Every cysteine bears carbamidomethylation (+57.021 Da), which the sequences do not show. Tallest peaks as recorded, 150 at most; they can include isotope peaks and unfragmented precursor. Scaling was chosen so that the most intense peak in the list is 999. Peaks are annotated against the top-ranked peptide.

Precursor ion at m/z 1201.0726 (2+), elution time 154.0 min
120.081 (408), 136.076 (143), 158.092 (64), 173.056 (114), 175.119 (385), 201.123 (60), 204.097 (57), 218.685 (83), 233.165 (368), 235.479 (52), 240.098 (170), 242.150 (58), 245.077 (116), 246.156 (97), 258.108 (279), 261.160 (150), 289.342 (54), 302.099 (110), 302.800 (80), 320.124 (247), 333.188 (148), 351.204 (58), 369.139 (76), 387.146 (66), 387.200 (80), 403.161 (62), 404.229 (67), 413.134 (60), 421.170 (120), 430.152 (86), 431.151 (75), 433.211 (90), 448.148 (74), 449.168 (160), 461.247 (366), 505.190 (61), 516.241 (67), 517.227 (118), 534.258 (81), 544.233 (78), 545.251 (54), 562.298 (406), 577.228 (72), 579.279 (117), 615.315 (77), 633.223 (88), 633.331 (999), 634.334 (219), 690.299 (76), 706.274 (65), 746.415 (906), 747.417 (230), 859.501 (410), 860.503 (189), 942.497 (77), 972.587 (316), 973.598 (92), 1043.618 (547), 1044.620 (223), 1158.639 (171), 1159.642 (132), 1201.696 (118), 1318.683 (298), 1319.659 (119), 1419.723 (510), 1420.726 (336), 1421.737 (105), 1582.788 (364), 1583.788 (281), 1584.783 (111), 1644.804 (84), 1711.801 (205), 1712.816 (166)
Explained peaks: y1 at 175.119 | y2 at 246.156 | y3 at 333.188 | y4 at 404.229 | y5 at 461.247 | y6 at 562.298 | y7 at 633.331 | y8 at 746.415 | y9 at 859.501 | y10 at 972.587 | y11 at 1043.618 | y12 at 1158.639 | y13 at 1318.683 | y14 at 1419.723 | y15 at 1582.788 | b2 at 261.160 | b4 at 433.211 | b6 at 690.299 | y1-17 at 158.092 | y4-17 at 387.200 | y7-18 at 615.315 | b5-18 at 544.233 | a2 at 233.165 | internal-GD at 173.056 | internal-EQ-18 at 240.098 | internal-DE at 245.077 | internal-EQ at 258.108 | internal-GDE at 302.099 | internal-FGD at 320.124 | internal-QEY-18 at 403.161 | internal-QEY at 421.170 | internal-TCDA at 448.148 | internal-FGDE at 449.168 | immonium F at 120.081 | immonium Y at 136.076 | y7 iso1 at 634.334 | y8 iso1 at 747.417 | y9 iso1 at 860.503 | y10 iso1 at 973.598 | y11 iso1 at 1044.620 | y12 iso1 at 1159.642 | y14 iso1 at 1420.726 | y14 iso2 at 1421.737 | y15 iso1 at 1583.788 | y15 iso2 at 1584.783
Call: LFGDEQEYTCDALIIATGASAR [0.99]
Formula: C103H161N27O37S
Calculated mass: 2400.1267 Da
Mass error: +1.6 ppm
Intensity explained: 82%
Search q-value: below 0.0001
Source protein: Thioredoxin reductase (trxB, B4EV88)
Position in protein: 97-118
Taxon: Proteus mirabilis
Measured neutral mass: 2400.131 Da
Order taken from the database: L1-F2, G3-D4, E5-Q6

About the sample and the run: The study covers Candida albicans and Proteus mirabilis HI4320. Sample details: strain: HI4320; medium: KBM cell culture medium; treatment: none (unconditioned medium); time: 5 h. Protein digestion was performed with trypsin. Mass spectrometer used: Q Exactive HF.